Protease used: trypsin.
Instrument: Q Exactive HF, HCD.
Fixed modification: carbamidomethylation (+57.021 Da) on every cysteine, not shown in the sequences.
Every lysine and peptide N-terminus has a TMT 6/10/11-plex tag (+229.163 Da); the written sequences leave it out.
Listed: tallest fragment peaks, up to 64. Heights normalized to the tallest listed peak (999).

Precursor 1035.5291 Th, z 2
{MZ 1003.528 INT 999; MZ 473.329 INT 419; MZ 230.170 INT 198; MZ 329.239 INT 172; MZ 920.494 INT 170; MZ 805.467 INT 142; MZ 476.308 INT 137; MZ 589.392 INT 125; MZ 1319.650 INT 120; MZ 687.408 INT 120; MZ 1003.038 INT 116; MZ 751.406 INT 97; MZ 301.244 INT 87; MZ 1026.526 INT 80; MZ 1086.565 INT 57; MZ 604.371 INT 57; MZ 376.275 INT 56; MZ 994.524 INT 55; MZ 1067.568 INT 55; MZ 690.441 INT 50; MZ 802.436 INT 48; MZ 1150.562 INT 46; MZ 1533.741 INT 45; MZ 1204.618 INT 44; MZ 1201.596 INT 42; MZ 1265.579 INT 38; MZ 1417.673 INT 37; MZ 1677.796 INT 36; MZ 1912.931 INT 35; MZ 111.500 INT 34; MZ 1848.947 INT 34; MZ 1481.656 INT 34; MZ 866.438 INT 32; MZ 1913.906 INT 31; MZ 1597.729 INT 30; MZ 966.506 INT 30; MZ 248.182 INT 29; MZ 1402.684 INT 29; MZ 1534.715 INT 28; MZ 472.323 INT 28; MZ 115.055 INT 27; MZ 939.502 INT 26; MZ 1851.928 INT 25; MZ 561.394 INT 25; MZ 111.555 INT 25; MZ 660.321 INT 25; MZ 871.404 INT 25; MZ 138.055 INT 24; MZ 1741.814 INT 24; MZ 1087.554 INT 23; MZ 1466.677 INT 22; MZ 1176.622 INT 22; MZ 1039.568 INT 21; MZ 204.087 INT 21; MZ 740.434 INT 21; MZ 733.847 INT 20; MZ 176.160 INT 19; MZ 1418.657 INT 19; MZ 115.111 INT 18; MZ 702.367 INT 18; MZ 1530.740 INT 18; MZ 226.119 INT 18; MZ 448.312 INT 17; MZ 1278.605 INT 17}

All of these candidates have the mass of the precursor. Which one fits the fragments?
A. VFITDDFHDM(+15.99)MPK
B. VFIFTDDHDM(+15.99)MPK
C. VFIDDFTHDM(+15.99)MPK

A

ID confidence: firm, 99%
Explained peaks: y1 (376.275) | y2 (473.329) | y3 (604.371) | y4 (751.406) | y5 (866.438) | y7 (1150.562) | y8 (1265.579) | y10 (1481.656) | y12 (1741.814) | y12 2+ (871.404) | b1 (329.239) | b2 (476.308) | b3 (589.392) | b4 (690.441) | b5 (805.467) | b6 (920.494) | b7 (1067.568) | b8 (1204.618) | b9 (1319.650) | b9 2+ (660.321) | b10 (1466.677) | b10 2+ (733.847) | b11 (1597.729) | y4-CH4SO (687.408) | y5-CH4SO (802.436) | y7-CH4SO (1086.565) | y8-CH4SO (1201.596) | y10-CH4SO (1417.673) | y11-CH4SO (1530.740) | b10-CH4SO (1402.684) | a1 (301.244) | a2 (448.312) | a3 (561.394) | a7 (1039.568) | a8 (1176.622) | precursor-CH4SO 2+ (1003.528) | precursor-H2O 2+ (1026.526) | cleaved tag (230.170)